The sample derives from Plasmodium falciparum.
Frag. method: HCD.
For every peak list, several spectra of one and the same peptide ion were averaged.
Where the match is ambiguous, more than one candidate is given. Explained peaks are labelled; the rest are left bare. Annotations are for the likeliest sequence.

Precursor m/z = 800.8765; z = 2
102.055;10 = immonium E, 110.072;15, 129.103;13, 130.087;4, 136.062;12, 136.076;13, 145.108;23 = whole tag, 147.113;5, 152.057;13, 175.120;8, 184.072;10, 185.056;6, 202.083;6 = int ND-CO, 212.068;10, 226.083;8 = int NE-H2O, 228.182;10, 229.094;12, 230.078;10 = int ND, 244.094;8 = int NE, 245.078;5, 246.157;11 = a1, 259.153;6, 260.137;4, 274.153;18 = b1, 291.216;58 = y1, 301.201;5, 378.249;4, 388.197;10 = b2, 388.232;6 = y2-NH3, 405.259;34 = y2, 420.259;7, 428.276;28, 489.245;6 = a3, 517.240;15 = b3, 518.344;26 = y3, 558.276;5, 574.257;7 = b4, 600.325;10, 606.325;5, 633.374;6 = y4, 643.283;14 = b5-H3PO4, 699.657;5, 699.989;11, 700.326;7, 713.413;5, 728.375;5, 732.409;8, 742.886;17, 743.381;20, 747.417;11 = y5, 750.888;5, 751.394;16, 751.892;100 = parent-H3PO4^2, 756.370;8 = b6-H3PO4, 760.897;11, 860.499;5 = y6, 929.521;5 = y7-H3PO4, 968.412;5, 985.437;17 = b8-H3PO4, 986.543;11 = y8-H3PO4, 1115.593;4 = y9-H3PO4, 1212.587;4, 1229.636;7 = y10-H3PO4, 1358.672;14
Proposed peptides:
1) (itraq4)-ENEGS(ph)INDINK(itraq4) (0.99)
Mods: an iTRAQ 4-plex tag on the N-terminus, phosphorylation on S5 and an iTRAQ 4-plex tag on K11
Matched intensity: 56%
Bond coverage: 10 of 10